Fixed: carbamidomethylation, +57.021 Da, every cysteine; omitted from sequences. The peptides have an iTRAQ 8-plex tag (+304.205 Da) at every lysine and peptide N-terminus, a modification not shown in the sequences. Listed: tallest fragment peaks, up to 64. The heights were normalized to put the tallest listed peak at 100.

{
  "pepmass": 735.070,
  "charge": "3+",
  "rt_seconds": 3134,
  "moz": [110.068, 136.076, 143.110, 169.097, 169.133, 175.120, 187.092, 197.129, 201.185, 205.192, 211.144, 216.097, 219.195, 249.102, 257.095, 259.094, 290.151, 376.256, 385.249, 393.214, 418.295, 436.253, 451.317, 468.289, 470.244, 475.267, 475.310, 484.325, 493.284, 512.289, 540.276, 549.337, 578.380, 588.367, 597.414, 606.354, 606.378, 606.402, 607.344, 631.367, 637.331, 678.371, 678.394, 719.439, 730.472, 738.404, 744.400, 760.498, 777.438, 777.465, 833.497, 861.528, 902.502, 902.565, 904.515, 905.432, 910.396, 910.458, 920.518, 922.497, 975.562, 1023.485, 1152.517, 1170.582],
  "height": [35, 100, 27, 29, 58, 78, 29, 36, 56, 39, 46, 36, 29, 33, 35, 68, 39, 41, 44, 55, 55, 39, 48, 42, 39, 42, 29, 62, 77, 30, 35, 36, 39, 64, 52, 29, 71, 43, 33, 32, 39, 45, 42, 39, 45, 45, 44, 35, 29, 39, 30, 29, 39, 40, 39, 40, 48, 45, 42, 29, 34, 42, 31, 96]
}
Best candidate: MLEVFSSENTYLPVLR as its M+1 isotope - probable
Molecular formula: C93[13C]7H160N23[15N]O29S | Theoretical neutral mass: 2201.1709 Da | Precursor neutral mass: 2202.188 Da (M+1 peak) | Stretches of unproven order: F5-E8, T10-Y11, P13-L15
Fragment assignments:
ion	m/z
imm(Y)	136.076
y1	175.120
b1	436.253
y4	484.325
b2	549.337
y5	597.414
b3	678.371
b4	777.438
y7	861.528
y8	975.562

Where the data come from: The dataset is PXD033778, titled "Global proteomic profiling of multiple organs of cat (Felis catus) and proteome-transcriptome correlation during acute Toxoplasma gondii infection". The sample comes from Felis catus. Recorded for this sample: time: 7 days post-infection. Digestion was done with trypsin. Note that the instrument was TripleTOF 5600.